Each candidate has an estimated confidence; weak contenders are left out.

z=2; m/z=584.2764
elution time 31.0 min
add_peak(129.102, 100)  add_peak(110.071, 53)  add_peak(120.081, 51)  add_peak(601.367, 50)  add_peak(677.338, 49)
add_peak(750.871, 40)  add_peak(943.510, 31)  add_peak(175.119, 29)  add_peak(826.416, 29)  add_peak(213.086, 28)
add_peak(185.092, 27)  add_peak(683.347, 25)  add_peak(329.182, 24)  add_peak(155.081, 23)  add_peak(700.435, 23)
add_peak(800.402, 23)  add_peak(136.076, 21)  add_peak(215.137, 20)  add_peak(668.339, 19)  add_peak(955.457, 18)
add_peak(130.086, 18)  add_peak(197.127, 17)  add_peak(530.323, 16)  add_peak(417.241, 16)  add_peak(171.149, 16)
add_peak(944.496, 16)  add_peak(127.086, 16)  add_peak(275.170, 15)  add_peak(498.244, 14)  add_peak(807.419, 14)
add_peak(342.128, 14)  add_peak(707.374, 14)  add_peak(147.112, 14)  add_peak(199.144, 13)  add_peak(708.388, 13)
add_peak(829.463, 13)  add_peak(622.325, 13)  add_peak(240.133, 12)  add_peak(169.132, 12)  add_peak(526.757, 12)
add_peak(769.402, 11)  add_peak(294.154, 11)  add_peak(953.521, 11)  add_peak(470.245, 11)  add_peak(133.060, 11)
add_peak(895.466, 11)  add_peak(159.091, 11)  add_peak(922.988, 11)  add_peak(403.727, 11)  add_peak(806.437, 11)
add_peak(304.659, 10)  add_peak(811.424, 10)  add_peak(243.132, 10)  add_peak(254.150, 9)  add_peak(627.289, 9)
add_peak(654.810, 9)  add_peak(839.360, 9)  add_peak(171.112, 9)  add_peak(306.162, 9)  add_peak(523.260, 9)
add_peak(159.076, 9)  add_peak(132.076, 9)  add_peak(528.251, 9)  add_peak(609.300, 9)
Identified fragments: 110.071 -> immonium H, 120.081 -> immonium F, 133.060 -> y1, 185.092 -> a2, 213.086 -> b2, 294.154 -> VGH internal, 329.182 -> y3, 342.128 -> b3, 523.260 -> y5, 526.757 -> y10++, 622.325 -> y6, 769.402 -> y7, 826.416 -> y8, 839.360 -> b8, 955.457 -> y9
Possible peptides:
- DPEGFVGHPVN (prob. 99%)
Modified residues: none; Elemental formula: C52H74N14O17; Monoisotopic mass: 1166.5356 Da; Mass error: +2.2 ppm; Share of listed intensity explained: 27%; Backbone bonds with an ion: 8 of 10; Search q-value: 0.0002; Source protein: Prolyl 4-hydroxylase subunit alpha-1 (P4ha1, Q60715); Location: 73-83; Organism: Mus musculus; Peptide ends: one end was not made by the enzyme

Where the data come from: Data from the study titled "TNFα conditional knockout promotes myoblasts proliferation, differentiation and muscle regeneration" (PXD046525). The sample was obtained from Mus musculus. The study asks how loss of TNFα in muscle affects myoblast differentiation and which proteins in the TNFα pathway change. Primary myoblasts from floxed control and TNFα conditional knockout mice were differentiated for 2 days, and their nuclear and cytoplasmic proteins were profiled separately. Sample conditions: material: primary myoblasts; genotype: floxed control (Tnf flox); time: 2 days differentiation; extract: cytoplasmic protein fraction. Digest: trypsin. Fragment spectra were generated by HCD and measured on Orbitrap Exploris 480.